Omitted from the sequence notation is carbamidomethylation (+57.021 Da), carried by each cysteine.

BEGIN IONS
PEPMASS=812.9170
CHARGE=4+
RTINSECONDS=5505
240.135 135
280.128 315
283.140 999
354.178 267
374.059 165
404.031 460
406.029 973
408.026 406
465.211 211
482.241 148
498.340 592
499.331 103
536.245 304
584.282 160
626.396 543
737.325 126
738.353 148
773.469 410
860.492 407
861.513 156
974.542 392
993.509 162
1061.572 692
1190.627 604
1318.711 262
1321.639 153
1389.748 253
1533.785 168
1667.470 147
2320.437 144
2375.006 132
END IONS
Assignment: EAPANAQQQPSRGGEPAAVAKESNSFGAPLLR
Conf.: fairly high, 90%
Alternatives: none found
Chemical formula: C138H222N44O47
Precursor error: +1.7 ppm
Matched intensity: 65%
Cleavages seen: 9 of 31
Protein: G domain-containing protein (LtaPh_3009700, A0A640KLT9)
Location: 87-118
Precursor neutral mass: 3247.639 Da
Residues whose order the peaks leave open: E1-V19, G27-A28, P29-R32
What each peak is:
240.135,int APA
280.128,b3-H2O
283.140,int PAN
354.178,int QQP
465.211,b5-H2O
498.340,y4
536.245,b6-H2O
584.282,int PSRGGE
626.396,y6
773.469,y7
860.492,y8
974.542,y9
1061.572,y10
1190.627,y11
1318.711,y12
1389.748,y13

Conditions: The study covers Leishmania tarentolae and Trypanosoma cruzi cruzi. The digesting enzyme was trypsin. The peptide ions were fragmented by HCD; the mass spectrometer was Q Exactive.